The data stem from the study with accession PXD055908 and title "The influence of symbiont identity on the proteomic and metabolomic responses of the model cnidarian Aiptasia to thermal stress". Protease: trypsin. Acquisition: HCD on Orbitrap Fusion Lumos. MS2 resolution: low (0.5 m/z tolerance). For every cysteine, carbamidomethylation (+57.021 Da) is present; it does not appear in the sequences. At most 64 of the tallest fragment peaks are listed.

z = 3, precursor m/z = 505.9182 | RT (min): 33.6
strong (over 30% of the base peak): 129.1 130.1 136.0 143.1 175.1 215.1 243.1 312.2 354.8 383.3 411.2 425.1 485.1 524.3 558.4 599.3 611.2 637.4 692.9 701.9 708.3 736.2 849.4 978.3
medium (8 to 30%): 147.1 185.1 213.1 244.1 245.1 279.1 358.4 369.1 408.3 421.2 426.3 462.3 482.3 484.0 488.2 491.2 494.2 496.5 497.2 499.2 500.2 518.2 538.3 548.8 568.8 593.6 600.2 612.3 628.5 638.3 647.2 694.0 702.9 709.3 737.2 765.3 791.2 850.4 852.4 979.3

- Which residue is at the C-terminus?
  Arginine, R.

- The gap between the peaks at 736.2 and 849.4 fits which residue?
  A difference of 113.2 is observed; it matches leucine or isoleucine (L/I), residue mass 113.1.

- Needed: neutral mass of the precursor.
  With 1.00728 as the proton mass, (m/z − 1.00728) × 3 = 1514.733 Da.

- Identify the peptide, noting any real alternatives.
  LESAHEIHNFYR, 99%

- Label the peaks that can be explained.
  175.1 -> y1, 485.1 -> y3, 599.3 -> y4, 736.2 -> y5, 849.4 -> y6, 425.1 -> y6++, 978.3 -> y7, 558.4 -> y8++, 637.4 -> y10++, 701.9 -> y11++, 243.1 -> b2, 538.3 -> b5, 215.1 -> a2, 136.0 -> imm Y, 737.2 -> y5 M+1, 850.4 -> y6 M+1, 979.3 -> y7 M+1

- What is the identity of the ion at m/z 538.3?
  The ion b5 accounts for m/z 538.3: the first 5 residues (LESAH), charge 1+.

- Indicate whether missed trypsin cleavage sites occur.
  Missed sites: 0.

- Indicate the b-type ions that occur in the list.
  b2 and b5.

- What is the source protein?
  Spectrin alpha chain (A0A913XIN2), residues 255 to 266.